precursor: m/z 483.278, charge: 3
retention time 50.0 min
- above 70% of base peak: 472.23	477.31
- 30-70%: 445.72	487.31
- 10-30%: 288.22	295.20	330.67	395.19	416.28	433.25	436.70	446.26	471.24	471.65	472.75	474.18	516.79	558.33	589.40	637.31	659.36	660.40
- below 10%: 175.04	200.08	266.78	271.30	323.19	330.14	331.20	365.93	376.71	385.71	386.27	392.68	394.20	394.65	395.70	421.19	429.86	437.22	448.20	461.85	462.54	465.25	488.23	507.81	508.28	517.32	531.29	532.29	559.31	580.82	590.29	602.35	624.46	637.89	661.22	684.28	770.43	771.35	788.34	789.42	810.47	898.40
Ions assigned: 175.04 is y1 +R, 288.22 is y2 +L, 416.28 is y3 +Q, 487.31 is y4 +A, 558.33 is y5 +A, 659.36 is y6 +T, 330.14 is y6^2, 788.34 is y7 +E, 394.65 is y7^2, 433.25 is b1 +[TMTpro]-Q, 532.29 is b2 +V, 589.40 is b3 +G, 295.20 is b3^2, 789.42 is b5 +AE, 445.72 is b6^2 +T, 516.79 is b8^2 +AA, 580.82 is b9^2 +Q, 637.31 is b10^2 +L, 770.43 is y7-H2O, 472.23 is b7-H2O^2, 477.31 is precursor-H2O^3, 488.23 is y4+i, 559.31 is y5+i, 590.29 is b3+i, 771.35 is y7-H2O+i
First choice: [TMTpro]-QVGAETAAQLR - 99%
Chemical formula: C55[13C]7H107N17[15N]2O20
Monoisotopic mass: 1446.8115 Da
Intensity explained: 63%
Backbone bonds with an ion: 10 of 10
Protein match: Phosphoribosylaminoimidazole-succinocarboxamide synthase (purC, A0A291QAU1)
Organism: Streptomyces formicae

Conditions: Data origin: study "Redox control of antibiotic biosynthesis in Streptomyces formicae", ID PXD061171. In terms of species, the sample is from Streptomyces formicae. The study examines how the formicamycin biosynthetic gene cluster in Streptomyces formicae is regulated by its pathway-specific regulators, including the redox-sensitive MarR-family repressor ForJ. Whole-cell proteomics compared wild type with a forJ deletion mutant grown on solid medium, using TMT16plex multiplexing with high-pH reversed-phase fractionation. Conditions of this sample: material: whole-cell biomass; medium: SFM agar; time: 5 days growth. Peptides were produced with trypsin as the protease. Peptides were fragmented with CID and the spectra were recorded on Orbitrap Eclipse. The fragment scans are low resolution (about ±0.5 m/z).